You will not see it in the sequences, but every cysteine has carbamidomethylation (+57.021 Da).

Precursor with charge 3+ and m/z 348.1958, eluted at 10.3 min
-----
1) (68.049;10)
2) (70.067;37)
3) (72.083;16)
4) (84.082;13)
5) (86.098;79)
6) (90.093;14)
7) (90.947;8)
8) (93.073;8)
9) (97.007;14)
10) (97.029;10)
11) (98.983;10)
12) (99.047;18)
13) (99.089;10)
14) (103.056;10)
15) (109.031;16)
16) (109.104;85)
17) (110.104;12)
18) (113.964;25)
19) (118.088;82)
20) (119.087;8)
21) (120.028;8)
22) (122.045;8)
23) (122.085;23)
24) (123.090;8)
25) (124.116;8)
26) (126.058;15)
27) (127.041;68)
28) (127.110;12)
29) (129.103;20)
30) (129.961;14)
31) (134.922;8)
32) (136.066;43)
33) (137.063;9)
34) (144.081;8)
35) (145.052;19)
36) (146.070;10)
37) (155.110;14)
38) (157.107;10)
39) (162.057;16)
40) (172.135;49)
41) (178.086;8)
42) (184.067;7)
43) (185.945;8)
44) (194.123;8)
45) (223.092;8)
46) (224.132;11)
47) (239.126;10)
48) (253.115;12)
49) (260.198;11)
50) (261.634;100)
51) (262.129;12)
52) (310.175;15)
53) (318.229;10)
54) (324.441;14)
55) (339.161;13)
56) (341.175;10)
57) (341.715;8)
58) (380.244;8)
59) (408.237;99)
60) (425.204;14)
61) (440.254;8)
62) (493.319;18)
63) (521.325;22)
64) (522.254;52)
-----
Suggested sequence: RPPGLPDKY, 95%
PTMs: none | Theoretical neutral mass: 1041.5607 Da | Explained intensity: 34% | Source protein: Serum amyloid A protein (LOC106503728, A0A452EX53) | Position in protein: 122-130 | Measured neutral mass: 1041.566 Da | Termini: one end was not made by the enzyme | Stretches of unproven order: R1-G4, K8-Y9
Ion assignments: y2 310.175, y3 425.204, y4 522.254, y4(2+) 261.634, b4 408.237, b5 521.325, y4-NH3(2+) 253.115, a4 380.244, imm P 70.067, imm K-NH3 84.082, imm L/I 86.098

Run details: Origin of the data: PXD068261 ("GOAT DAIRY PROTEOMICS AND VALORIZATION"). Organism(s): Capra hircus. Whey obtained by ultracentrifugation, 30 kDa ultrafiltration, reduction, alkylation, tryptic digestion with ProteaseMAX; reversed-phase peptide mapping column, 0-40% acetonitrile gradient, positive-mode auto MS/MS on Q-TOF. Conditions of this sample: strain: Murciano-Granadina; material: mature milk whey; time: full lactation; method: reversed-phase LC-MS/MS, positive mode, Q-TOF. Digested with trypsin.